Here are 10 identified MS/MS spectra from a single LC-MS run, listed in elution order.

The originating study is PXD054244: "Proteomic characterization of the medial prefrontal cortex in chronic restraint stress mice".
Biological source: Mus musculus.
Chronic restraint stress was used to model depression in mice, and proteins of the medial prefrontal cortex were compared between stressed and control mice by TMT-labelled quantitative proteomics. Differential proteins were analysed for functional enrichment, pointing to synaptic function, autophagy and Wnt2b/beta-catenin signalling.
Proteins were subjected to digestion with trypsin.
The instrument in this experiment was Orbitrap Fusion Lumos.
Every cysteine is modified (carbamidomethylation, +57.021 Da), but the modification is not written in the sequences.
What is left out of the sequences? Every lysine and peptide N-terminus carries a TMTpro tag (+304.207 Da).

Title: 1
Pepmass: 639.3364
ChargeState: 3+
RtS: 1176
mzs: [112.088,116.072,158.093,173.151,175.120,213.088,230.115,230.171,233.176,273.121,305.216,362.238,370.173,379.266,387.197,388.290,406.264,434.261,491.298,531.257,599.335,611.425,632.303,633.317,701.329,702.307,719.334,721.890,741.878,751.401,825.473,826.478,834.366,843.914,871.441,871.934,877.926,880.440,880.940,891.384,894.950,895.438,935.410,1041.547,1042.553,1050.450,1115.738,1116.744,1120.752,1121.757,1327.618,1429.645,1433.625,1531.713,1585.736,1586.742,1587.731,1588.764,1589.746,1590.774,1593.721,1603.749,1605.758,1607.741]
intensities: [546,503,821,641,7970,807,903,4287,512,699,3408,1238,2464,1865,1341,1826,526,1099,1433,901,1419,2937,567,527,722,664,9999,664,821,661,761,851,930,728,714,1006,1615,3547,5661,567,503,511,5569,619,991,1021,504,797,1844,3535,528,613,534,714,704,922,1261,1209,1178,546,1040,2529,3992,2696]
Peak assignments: 175.120: y1, 387.197: y3, 531.257: y5, 632.303: y6, 719.334: y7, 834.366: y8, 935.410: y9, 1050.450: y10, 741.878: y11++, 434.261: b1, 491.298: b3++, 599.335: b5++, 721.890: b8++, 871.441: b11++, 158.093: y1-NH3, 273.121: y2-NH3, 370.173: y3-NH3, 701.329: y7-H2O, 702.307: y7-NH3, 406.264: a1, 112.088: imm(R-NH3), 305.216: cleaved tag
Best match: EKDTDSTGSPDR (confidence 99%)

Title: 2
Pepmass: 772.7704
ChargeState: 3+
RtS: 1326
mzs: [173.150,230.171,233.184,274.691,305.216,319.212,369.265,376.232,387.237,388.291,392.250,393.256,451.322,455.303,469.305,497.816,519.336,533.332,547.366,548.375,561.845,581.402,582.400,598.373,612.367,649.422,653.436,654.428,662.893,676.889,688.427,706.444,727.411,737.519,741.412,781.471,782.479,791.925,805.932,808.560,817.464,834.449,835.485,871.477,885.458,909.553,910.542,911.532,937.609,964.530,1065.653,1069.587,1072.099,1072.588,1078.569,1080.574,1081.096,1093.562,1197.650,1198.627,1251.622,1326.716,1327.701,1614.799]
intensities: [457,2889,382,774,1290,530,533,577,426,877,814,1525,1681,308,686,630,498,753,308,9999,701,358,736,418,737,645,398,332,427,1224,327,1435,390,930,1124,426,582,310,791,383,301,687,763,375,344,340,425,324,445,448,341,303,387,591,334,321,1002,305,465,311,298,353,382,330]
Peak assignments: 451.322: y1, 548.375: y2, 274.691: y2++, 649.422: y3, 706.444: y4, 835.485: y5, 964.530: y6, 1093.562: y7, 737.519: b1, 369.265: b1++, 808.560: b2, 937.609: b3, 469.305: b3++, 497.816: b4++, 1065.653: b5, 533.332: b5++, 561.845: b6++, 612.367: b7++, 676.889: b8++, 741.412: b9++, 805.932: b10++, 834.449: b11++, 688.427: y4-H2O, 305.216: cleaved tag
Best match: KAEGAGTEEEGTPK (confidence 99%)

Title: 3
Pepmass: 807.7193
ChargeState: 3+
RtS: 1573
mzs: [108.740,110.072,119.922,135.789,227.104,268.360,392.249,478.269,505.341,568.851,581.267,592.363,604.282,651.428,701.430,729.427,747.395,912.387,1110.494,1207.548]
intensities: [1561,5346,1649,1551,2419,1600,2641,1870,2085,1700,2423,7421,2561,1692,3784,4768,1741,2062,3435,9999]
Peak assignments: 581.267: y5, 912.387: y8, 1110.494: y10, 1207.548: y11, 604.282: y11++, 392.249: b1, 505.341: b2, 592.363: b3, 729.427: b4, 478.269: b6++, 701.430: a4, 227.104: PE internal, 110.072: imm(H)
Best match: SISHPESGDPPTMAEGEGYR (confidence 90%)

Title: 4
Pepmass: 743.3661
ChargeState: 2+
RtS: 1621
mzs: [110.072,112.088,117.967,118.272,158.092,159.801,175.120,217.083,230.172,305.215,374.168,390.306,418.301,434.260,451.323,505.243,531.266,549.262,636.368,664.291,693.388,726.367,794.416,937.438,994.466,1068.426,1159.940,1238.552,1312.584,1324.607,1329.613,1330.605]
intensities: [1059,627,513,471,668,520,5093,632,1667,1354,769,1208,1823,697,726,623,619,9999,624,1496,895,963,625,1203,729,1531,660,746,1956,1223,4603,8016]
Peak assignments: 175.120: y1, 549.262: y5, 664.291: y6, 1068.426: y10, 418.301: b1, 636.368: b3, 693.388: b4, 994.466: b7, 158.092: y1-NH3, 374.168: y3-NH3, 390.306: a1, 217.083: SE internal, 112.088: imm(R-NH3), 305.215: cleaved tag
Best match: LMSGEDGTSER (confidence 99%)

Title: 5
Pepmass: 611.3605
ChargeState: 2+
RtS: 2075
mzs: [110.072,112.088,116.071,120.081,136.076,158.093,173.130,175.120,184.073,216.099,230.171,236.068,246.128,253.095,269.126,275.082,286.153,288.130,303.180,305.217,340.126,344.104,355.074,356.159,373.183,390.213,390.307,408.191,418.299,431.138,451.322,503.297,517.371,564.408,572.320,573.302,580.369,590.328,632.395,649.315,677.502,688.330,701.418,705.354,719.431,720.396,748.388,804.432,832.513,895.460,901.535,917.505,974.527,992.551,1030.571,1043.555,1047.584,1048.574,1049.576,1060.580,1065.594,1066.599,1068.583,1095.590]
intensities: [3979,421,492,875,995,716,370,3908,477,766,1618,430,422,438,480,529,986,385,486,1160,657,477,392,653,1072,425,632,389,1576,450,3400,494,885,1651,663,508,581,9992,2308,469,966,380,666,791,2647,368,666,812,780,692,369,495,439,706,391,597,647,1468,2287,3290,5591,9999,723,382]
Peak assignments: 175.120: y1, 303.180: y2, 390.213: y3, 503.297: y4, 590.328: y5, 705.354: y6, 804.432: y7, 418.299: b1, 517.371: b2, 632.395: b3, 719.431: b4, 832.513: b5, 1047.584: b7, 158.093: y1-NH3, 286.153: y2-NH3, 373.183: y3-NH3, 572.320: y5-H2O, 573.302: y5-NH3, 688.330: y6-NH3, 701.418: b4-H2O, 901.535: b6-H2O, 1030.571: b7-NH3, 390.307: a1, 112.088: imm(R-NH3), 305.217: cleaved tag
Best match: LVDSLSQR (confidence 99%)

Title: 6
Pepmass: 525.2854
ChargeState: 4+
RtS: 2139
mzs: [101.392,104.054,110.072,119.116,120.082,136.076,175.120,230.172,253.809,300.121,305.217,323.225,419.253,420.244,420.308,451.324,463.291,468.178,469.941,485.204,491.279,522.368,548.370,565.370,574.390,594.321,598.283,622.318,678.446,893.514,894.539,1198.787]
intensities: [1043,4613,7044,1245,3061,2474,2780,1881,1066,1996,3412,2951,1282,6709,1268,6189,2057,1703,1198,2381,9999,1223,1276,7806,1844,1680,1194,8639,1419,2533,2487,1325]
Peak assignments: 451.324: y1, 565.370: y2, 678.446: y3, 420.244: b1, 491.279: b2, 622.318: b3, 463.291: a2, 594.321: a3, 300.121: PSD internal, 485.204: PSDAN internal, 598.283: PSDANL internal, 104.054: imm(M), 305.217: cleaved tag
Best match: DAMPSDANLNSINK (confidence 90%)

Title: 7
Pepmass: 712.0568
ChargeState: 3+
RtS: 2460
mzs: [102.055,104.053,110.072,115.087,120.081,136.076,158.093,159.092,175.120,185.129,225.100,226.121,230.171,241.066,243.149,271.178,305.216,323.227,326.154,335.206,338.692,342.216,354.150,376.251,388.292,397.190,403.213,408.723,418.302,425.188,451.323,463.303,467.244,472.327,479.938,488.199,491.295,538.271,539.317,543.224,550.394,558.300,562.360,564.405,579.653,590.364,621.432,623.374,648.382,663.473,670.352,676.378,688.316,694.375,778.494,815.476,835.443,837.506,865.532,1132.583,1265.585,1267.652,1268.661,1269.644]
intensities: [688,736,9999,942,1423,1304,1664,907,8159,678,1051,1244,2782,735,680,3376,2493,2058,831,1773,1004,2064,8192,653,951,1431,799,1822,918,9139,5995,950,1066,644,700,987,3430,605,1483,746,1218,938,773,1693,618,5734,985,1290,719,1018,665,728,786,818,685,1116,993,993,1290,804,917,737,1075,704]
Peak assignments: 451.323: y1, 564.405: y2, 663.473: y3, 778.494: y4, 865.532: y5, 491.295: b1, 590.364: b2, 815.476: b4, 1132.583: b7, 1269.644: b8, 463.303: a1, 543.224: PQMAD internal, 104.053: imm(M), 110.072: imm(H), 159.092: imm(W), 305.216: cleaved tag
Best match: WVPQMADHSDVLK (confidence 90%)

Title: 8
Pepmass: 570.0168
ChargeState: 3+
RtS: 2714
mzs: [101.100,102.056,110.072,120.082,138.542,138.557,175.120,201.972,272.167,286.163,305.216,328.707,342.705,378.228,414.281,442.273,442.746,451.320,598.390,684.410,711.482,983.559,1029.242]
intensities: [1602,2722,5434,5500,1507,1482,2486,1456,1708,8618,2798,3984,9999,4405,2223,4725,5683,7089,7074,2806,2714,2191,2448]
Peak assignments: 451.320: y1, 598.390: y2, 711.482: y3, 442.273: b1, 286.163: b2++, 684.410: b3, 342.705: b3++, 378.228: b4++, 442.746: b5++, 414.281: a1, 102.056: imm(E), 110.072: imm(H), 120.082: imm(F), 305.216: cleaved tag
Best match: HELAEIIFK (confidence 99%)

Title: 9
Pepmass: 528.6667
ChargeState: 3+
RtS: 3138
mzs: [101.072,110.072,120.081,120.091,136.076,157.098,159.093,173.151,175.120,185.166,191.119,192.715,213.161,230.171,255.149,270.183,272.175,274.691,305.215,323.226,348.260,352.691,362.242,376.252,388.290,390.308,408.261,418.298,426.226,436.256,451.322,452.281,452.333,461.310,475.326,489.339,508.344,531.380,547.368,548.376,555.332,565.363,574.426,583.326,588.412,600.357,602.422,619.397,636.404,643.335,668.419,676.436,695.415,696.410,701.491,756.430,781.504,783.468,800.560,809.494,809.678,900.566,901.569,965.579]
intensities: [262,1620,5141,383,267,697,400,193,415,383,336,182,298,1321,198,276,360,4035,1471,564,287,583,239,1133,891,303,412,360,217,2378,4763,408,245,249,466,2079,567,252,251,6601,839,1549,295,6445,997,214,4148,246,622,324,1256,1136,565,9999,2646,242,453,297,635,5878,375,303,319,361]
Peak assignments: 451.322: y1, 548.376: y2, 274.691: y2++, 676.436: y4, 436.256: b1, 583.326: b2, 696.410: b3, 809.494: b4, 965.579: b6, 408.261: a1, 555.332: a2, 668.419: a3, 781.504: a4, 157.098: VG internal, 185.166: LV-CO internal, 213.161: LV internal, 270.183: LVG internal, 120.081: imm(F), 305.215: cleaved tag
Best match: MFLLVGAPK (confidence 99%)

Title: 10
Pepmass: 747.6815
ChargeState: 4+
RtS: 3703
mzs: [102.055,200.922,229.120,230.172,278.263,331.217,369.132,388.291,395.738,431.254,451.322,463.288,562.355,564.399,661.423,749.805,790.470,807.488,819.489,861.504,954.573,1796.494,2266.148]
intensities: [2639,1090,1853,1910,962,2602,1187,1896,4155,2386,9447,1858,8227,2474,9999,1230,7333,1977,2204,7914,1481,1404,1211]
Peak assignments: 451.322: y1, 564.399: y2, 807.488: y4, 463.288: b2, 562.355: b3, 661.423: b4, 790.470: b5, 861.504: b6, 395.738: y4-NH3++, 229.120: VE internal, 102.055: imm(E)
Best match: ASVVEALDSALKDICDQIK (confidence 90%)